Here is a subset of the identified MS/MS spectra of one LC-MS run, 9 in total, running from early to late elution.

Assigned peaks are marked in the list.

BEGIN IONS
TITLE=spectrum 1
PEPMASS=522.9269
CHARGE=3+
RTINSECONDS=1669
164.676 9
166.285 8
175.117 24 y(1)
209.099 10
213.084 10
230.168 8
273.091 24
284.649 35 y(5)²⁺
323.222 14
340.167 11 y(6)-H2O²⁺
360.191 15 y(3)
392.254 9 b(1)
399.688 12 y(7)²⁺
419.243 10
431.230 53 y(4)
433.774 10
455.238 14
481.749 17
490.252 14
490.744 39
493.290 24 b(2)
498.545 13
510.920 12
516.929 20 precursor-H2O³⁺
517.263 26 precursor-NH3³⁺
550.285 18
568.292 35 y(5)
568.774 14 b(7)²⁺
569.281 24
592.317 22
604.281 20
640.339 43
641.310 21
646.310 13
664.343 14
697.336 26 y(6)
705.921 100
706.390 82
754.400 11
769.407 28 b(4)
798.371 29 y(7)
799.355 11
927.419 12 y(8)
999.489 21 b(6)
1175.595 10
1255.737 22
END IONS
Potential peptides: {"(tmtpro)-STFETEHAGQR": "very strong, 99%"}

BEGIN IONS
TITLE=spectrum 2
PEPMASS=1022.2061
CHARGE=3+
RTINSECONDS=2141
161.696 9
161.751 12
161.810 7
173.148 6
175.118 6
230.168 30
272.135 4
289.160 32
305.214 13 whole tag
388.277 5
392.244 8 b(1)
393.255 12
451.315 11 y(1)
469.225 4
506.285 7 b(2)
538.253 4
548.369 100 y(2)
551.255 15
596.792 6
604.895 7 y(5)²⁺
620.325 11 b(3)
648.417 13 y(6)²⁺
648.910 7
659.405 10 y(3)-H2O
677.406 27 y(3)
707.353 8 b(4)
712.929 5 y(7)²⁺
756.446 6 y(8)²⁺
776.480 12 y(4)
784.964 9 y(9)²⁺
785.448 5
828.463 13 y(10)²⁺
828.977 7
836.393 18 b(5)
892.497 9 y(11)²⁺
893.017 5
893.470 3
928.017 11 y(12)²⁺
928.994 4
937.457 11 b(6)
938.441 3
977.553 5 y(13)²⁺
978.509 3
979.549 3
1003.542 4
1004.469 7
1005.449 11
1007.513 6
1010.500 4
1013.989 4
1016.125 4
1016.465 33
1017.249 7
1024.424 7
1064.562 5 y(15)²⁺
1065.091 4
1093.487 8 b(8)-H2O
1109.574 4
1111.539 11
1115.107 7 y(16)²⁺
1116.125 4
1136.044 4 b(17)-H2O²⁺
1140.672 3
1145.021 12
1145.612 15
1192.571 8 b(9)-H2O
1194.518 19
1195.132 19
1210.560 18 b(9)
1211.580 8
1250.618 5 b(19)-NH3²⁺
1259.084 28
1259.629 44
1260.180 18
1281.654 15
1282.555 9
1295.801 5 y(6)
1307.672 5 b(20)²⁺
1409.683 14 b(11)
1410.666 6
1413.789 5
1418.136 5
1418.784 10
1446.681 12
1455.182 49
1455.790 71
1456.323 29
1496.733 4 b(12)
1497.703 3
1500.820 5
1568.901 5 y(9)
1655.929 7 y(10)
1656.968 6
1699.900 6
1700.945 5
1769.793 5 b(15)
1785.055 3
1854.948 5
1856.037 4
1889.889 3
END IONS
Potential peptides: {"(tmtpro)-SNNSETSSVAQSGSESK(tmtpro)VEPK(tmtpro)": "very strong, 99%"}

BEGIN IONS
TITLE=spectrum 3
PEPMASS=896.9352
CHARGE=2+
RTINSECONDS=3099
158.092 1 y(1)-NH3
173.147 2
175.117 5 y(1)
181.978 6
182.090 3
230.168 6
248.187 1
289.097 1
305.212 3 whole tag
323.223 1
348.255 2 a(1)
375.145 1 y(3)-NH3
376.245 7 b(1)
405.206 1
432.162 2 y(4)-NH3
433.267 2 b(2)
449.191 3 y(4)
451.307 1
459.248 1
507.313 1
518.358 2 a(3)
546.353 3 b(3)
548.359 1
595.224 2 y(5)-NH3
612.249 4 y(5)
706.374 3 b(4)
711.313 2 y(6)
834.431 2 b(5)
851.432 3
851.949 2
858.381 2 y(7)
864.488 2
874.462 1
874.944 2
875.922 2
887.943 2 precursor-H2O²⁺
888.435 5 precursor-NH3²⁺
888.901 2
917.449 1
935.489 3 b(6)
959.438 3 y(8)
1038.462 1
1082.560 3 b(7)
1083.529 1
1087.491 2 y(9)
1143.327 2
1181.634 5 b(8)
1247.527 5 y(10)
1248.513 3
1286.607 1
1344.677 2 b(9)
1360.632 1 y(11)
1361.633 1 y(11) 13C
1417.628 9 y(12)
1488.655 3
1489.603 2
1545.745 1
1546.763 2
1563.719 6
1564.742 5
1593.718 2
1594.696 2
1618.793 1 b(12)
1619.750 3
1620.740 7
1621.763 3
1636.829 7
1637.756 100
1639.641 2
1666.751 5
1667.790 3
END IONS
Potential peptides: {"(tmtpro)-AGLC(cam)QTFVYGGC(cam)R": "very strong, 99%"}

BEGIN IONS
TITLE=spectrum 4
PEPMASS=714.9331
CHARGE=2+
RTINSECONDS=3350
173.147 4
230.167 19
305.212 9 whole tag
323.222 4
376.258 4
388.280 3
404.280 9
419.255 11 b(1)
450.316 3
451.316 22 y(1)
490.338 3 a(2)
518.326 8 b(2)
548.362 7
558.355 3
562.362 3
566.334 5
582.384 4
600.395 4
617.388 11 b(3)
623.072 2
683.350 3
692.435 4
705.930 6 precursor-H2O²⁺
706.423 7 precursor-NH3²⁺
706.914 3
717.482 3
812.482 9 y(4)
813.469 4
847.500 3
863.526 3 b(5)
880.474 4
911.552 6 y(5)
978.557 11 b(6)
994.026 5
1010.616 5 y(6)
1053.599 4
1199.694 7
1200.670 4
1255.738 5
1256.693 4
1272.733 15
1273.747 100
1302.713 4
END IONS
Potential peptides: {"(tmtpro)-NVVVFDK(tmtpro)": "very strong, 99%"}

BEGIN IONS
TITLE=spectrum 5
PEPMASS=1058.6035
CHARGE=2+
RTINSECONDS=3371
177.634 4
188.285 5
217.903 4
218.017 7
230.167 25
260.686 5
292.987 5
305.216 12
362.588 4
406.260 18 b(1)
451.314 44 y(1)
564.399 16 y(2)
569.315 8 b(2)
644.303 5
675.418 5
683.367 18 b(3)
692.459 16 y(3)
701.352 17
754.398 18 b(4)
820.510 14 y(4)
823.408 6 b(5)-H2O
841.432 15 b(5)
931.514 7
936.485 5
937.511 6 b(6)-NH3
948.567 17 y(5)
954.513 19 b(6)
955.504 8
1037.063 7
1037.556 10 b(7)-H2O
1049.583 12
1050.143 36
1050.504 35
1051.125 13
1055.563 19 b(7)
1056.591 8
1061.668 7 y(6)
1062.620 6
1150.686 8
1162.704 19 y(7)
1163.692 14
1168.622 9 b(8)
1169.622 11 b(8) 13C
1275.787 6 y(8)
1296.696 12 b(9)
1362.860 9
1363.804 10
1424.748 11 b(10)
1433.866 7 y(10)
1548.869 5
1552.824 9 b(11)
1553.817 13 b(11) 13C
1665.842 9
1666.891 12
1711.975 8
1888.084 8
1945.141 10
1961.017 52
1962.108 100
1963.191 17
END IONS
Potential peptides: {"(tmtpro)-TYNASITLQQQLK(tmtpro)": "very strong, 99%"}

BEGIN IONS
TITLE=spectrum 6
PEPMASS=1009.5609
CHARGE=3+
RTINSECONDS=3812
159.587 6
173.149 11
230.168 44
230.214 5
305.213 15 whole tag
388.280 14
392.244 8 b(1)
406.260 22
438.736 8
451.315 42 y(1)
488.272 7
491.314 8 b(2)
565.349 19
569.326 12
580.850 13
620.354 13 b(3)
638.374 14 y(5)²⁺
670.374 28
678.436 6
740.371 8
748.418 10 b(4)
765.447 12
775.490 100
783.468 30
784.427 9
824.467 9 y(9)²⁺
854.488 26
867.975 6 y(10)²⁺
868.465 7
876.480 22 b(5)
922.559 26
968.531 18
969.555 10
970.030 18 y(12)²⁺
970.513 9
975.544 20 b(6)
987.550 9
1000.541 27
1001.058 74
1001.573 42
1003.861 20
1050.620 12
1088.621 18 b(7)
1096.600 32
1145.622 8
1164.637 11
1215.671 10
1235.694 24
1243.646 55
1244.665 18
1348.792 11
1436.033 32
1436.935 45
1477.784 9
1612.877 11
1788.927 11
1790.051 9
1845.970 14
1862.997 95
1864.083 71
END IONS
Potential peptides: {"(tmtpro)-SVEQQVIGFSGLSDDK(tmtpro)NYK(tmtpro)": "strong, 90%"}
Likely also present: (tmtpro)-TYTIANQFPLNK(tmtpro), 2+, precursor 1009.57. Ions: b(2) 569.326, b(3) 670.374, b(5) 854.488, y(5) 922.559, b(6) 968.531, y(6) 1050.620, b(7) 1096.600, y(9) 1348.792

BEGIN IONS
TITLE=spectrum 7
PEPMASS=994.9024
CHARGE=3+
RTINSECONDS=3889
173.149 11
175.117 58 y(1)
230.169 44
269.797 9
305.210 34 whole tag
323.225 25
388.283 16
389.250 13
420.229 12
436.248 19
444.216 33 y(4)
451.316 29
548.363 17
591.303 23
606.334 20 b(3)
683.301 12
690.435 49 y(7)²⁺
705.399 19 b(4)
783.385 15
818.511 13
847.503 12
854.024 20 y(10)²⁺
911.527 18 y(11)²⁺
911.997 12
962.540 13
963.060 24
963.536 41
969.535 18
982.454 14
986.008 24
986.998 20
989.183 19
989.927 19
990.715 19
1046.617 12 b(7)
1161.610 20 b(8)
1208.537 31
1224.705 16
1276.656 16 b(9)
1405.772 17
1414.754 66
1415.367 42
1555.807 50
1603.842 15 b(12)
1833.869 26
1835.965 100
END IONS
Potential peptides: {"(tmtpro)-SVDVILDDDLVDK(tmtpro)AK(tmtpro)PGDR": "strong, 90%"}

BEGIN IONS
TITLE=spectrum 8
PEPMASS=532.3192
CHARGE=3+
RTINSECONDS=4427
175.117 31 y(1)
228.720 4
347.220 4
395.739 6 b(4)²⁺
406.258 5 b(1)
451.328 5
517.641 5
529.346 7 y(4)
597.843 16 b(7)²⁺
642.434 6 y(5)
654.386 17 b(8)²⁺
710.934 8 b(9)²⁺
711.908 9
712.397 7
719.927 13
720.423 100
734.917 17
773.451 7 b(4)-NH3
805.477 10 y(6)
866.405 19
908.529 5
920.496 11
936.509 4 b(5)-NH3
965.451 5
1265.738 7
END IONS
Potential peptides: {"(tmtpro)-TLRDYLQLLR": "very strong, 99%"}

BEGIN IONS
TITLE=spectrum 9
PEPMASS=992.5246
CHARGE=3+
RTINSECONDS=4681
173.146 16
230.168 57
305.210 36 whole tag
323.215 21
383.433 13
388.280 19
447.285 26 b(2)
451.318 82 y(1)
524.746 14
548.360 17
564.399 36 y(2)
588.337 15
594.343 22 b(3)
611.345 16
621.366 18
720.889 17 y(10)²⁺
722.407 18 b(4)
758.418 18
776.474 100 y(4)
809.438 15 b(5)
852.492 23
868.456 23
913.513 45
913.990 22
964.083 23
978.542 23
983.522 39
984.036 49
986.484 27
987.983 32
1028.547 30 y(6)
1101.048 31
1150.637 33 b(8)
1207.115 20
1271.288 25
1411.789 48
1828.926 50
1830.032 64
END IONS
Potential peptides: {"(tmtpro)-AAFQSLLDAQADEAVLDHPDLK(tmtpro)": "strong, 90%"}

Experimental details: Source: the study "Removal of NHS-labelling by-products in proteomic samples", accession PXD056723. The study's record names Homo sapiens and Bos taurus. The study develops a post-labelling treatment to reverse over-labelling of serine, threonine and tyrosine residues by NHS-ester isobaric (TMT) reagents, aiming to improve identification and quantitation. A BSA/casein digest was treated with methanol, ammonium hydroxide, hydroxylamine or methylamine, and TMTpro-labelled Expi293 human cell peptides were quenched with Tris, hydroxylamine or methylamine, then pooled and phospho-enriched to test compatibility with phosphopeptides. Recorded for this sample: strain: Expi293; material: cell line tryptic peptides; treatment: Tris quench. Protease for the digest: trypsin. Mass spectrometer: Orbitrap Ascend. Fragmentation method: HCD.